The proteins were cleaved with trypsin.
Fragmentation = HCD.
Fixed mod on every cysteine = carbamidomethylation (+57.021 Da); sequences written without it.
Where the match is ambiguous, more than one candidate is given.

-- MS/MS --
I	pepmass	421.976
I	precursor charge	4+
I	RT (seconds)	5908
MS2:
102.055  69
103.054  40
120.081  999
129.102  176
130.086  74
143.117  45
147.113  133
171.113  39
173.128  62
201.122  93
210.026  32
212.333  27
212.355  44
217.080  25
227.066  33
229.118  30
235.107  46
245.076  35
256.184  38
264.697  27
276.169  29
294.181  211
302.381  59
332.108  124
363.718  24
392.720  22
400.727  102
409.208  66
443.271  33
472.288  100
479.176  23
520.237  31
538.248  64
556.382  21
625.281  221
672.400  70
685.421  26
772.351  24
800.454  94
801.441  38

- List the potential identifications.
  KKVTVEDLFSEDFK
Match probability: 99%

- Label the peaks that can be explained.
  {"y1": 147.113, "y2": 294.181, "y3": 409.208, "y4": 538.248, "y5": 625.281, "y6": 772.351, "b2 2+": 129.102, "b5": 556.382, "b6": 685.421, "b7": 800.454, "b7 2+": 400.727, "y1-NH3": 130.086, "y2-H2O": 276.169, "y4-H2O": 520.237, "int VT-CO": 173.128, "int VT": 201.122, "int SE": 217.080, "int ED-H2O": 227.066, "int VE": 229.118, "int FS": 235.107, "int ED": 245.076, "int SED": 332.108, "int FSED": 479.176, "immonium E": 102.055, "immonium F": 120.081}

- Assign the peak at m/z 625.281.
  m/z 625.281, ion y5, the last 5 residues (SEDFK), charge 1+.